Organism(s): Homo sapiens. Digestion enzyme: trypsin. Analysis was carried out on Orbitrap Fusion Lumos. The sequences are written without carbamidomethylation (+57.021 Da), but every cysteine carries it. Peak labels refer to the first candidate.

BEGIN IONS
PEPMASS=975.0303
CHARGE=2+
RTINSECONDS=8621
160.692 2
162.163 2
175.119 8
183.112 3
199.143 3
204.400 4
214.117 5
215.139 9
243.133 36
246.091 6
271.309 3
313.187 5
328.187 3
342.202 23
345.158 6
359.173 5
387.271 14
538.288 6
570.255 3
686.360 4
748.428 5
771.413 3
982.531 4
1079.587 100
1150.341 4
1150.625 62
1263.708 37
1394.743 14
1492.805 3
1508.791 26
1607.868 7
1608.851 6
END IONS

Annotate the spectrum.
175.119 -> y1 +R | 387.271 -> y3 +IV | 748.428 -> y6 +VFD | 982.531 -> y8 +YA | 1079.587 -> y9 +P | 1150.625 -> y10 +A | 1263.708 -> y11 +L | 1394.743 -> y12 +M | 1508.791 -> y13 +N | 1607.868 -> y14 +V | 243.133 -> b2 +IE | 342.202 -> b3 +V | 686.360 -> b6 +VNM | 538.288 -> b5-NH3 | 215.139 -> a2 | 199.143 -> int VV | 214.117 -> int VN | 246.091 -> int NM | 313.187 -> int VVN | 328.187 -> int EVV | 345.158 -> int VNM | 359.173 -> int NML

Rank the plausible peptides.
IEVVNMLAPYAVFDIVR (confident)

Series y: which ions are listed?
y1, y3, y6, y8, y9, y10, y11, y12, y13 and y14.

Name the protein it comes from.
Erlin-1 (ERLIN1, O75477), residues 91 to 107.